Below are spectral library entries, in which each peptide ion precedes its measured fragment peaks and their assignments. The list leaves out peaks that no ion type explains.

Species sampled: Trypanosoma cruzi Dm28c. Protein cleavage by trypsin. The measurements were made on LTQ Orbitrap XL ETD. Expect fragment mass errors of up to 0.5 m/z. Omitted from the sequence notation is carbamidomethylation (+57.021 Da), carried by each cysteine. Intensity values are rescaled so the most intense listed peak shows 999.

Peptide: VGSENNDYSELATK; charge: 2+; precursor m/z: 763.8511
319.23 510 y3+
432.42 246 y4+
561.35 201 y5+
601.30 149 b6+
648.44 999 y6+
649.47 479 y6+ iso1
714.48 426 y13++
716.33 291 b7+
811.51 832 y7+
812.62 200 y7+ iso1
926.57 421 y8+
927.55 293 y8+ iso1
1040.59 538 y9+
1041.60 225 y9+ iso1
1154.55 355 y10+
1155.65 325 y10+ iso1
Confidence: firm, 99%

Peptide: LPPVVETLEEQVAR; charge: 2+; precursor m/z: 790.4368
506.47 87 b5+
635.41 100 b6+
685.65 221 y12++
714.33 47 y6-NH3+
731.39 150 y6+
732.38 50 y6+ iso1
734.14 999 y13++
831.55 71 b8-H2O+
844.49 51 y7+
945.63 113 y8+
946.54 76 y8+ iso1
1074.46 196 y9+
1075.60 154 y9+ iso1
1173.65 166 y10+
1174.72 71 y10+ iso1
1369.67 301 y12+
1370.67 306 y12+ iso1
Confidence: firm, 99%